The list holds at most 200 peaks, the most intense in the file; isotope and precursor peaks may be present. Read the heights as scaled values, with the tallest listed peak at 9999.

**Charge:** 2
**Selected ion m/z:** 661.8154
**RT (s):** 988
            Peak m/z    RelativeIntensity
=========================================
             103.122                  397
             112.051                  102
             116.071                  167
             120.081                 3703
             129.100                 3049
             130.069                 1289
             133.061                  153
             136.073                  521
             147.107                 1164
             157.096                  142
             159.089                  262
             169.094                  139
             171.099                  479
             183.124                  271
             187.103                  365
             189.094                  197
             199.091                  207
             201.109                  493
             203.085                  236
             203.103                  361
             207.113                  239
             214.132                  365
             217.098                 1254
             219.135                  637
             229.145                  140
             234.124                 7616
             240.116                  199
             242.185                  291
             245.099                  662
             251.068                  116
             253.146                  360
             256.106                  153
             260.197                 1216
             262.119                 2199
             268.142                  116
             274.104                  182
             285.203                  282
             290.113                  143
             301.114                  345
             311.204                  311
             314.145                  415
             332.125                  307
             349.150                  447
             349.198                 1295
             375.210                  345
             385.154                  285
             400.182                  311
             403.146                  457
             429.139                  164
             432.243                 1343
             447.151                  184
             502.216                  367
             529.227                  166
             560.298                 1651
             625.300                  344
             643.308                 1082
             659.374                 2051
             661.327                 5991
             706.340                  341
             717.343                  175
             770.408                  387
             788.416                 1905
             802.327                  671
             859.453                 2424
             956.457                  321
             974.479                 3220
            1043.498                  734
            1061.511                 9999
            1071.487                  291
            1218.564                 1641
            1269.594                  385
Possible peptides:
1) NFSDAEVQGDIK - confident
Mods: none; Molecular formula: C56H87N15O22; Intensity explained: 56%; Cleavages seen: 7 of 11; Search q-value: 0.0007; Stretches of unproven order: N1-F2, V7-Q8, G9-D10, I11-K12
Labelled peaks: y(10) (1061.51); a(2) (234.12); imm. F (120.08); y(9) (974.48); y(8) (859.45); b(2) (262.12); y(6) (659.37); y(7) (788.42); y(4) (432.24); y(2) (260.20); y(10)-H2O (1043.50); internal-SDAE (403.15); b(3) (349.15); y(7)-H2O (770.41); internal-QGD (301.11); internal-VQGD (400.18); b(3)-NH3 (332.13); y(2)-H2O (242.19); b(4)-NH3 (447.15); internal-SDA (274.10)

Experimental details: Digestion of the proteins employed trypsin.